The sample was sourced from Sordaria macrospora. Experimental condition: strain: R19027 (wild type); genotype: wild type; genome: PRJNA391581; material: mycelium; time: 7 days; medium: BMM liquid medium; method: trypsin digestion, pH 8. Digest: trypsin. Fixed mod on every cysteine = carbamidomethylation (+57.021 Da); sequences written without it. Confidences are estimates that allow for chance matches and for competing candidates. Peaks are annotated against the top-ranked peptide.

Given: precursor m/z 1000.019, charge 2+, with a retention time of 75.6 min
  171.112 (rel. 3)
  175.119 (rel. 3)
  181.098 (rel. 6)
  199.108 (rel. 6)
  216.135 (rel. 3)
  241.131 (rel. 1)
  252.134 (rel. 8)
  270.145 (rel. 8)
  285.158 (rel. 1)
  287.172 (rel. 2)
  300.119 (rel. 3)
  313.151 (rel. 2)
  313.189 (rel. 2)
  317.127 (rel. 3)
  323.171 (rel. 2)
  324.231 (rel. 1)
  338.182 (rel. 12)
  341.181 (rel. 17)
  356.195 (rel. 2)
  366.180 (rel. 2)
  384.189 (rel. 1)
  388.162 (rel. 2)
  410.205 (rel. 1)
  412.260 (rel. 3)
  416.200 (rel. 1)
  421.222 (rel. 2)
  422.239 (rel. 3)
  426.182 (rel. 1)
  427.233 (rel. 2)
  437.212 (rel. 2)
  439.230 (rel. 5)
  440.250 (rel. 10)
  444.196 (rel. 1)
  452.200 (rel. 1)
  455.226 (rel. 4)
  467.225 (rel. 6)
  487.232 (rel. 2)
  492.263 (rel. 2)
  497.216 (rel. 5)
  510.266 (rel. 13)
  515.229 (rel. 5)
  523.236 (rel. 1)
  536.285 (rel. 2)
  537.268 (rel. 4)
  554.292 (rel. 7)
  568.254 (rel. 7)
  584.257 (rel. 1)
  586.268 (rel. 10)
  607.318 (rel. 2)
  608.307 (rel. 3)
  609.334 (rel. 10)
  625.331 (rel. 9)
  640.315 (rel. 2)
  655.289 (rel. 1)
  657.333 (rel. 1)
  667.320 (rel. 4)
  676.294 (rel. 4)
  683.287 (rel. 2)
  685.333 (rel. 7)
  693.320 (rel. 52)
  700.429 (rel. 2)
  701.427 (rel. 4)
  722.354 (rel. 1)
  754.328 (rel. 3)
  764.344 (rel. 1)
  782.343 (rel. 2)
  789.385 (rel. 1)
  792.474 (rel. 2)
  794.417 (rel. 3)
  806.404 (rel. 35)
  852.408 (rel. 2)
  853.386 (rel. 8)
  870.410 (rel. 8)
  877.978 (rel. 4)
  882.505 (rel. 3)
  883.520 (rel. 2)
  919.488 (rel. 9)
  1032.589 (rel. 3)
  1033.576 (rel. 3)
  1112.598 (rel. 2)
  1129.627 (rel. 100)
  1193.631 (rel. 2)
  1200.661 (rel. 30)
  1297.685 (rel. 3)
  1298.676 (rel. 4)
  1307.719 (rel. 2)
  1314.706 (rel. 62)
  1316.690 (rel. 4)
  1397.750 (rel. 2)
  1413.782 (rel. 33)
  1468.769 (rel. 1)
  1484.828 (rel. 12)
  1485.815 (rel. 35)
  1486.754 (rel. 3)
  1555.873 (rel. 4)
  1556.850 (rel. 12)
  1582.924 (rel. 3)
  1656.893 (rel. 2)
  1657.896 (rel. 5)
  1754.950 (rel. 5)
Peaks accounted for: {"175.119": "y1 +R", "338.182": "y2 +Y", "467.225": "y3 +E", "693.320": "y5 +PE", "806.404": "y6 +L", "919.488": "y7 +I", "1129.627": "y9 +PL", "1200.661": "y10 +A", "1314.706": "y11 +N", "1413.782": "y12 +V", "1484.828": "y13 +A", "1656.893": "y15 +TA", "444.196": "b5", "515.229": "b6 +A", "586.268": "b7 +A", "685.333": "b8 +V", "870.410": "b10 +NA", "1193.631": "b13 +PLI", "676.294": "y5-NH3", "789.385": "y6-NH3", "1112.598": "y9-NH3", "1297.685": "y11-NH3", "426.182": "b5-H2O", "497.216": "b6-H2O", "568.254": "b7-H2O", "667.320": "b8-H2O", "782.343": "b9-NH3", "852.408": "b10-H2O", "853.386": "b10-NH3", "416.200": "a5", "487.232": "a6", "171.112": "int AV", "181.098": "int PT-H2O", "199.108": "int PT", "252.134": "int PTA-H2O", "270.145": "int PTA", "285.158": "int AVN", "324.231": "int PLI", "341.181": "int PTAA", "356.195": "int AAVN", "440.250": "int PTAAV", "554.292": "int PTAAVN"}
Top candidate: GGMPTAAVNAPLILPEEYR
Confidence: confident, 99%
Alternative assignments: none
Mods: none
Elemental formula: C89H143N23O27S
Calculated mass: 1998.0244 Da
Explained intensity: 70%
Cleavages seen: 13 of 18
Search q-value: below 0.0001
Protein's organism: Sordaria macrospora
Residues whose order the peaks leave open: G1-P4, P11-L12, P15-E16